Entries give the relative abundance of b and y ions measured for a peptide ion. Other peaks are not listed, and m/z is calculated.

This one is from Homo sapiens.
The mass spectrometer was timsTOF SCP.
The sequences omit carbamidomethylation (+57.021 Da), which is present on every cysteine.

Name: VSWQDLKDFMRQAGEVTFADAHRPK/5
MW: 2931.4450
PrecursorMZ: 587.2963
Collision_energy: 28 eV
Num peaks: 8
471.251 69 y8++
537.326 61 y4
608.363 52 y5
723.390 67 y6
794.427 60 y7
896.428 100 b15++
941.495 69 y8
1042.543 66 y9

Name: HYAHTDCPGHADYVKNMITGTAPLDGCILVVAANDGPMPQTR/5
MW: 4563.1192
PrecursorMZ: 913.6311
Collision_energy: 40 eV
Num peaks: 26
276.167 21 y2
301.130 34 b2
365.189 70 y6++
372.167 15 b3
443.169 29 b7++
451.213 79 y8++
501.278 100 y4
508.235 61 y9++
509.226 18 b4
588.736 32 b10++
610.273 46 b5
628.806 47 y12++
632.318 56 y5
681.768 92 b12++
725.300 35 b6
729.371 62 y6
763.299 35 b13++
786.393 81 y7
901.420 69 y8
999.423 28 b17++
1015.463 28 y9
1086.500 40 y10
1157.537 18 y11
1185.523 56 b21++
1256.605 45 y12
1468.758 17 y14

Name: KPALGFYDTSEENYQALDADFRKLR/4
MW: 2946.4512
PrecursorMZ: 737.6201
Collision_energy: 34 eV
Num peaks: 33
226.155 12 b2
288.203 32 y2
297.192 26 b3
360.237 69 y5++
389.218 30 b7++
410.276 26 b4
416.298 25 y3
446.732 43 b8++
453.269 50 y7++
467.298 20 b5
497.256 28 b9++
510.783 32 y8++
567.325 31 y9++
602.844 44 y10++
605.293 45 b11++
614.366 83 b6
666.873 100 y11++
669.814 21 b12++
719.468 30 y5
726.836 33 b13++
748.404 68 y12++
777.429 41 b7
805.426 56 y13++
808.367 25 b14++
869.947 39 y14++
872.397 10 b15++
892.456 6 b8
905.532 30 y7
934.469 6 y15++
977.984 14 y16++
993.504 30 b9
1020.559 37 y8
1080.536 13 b10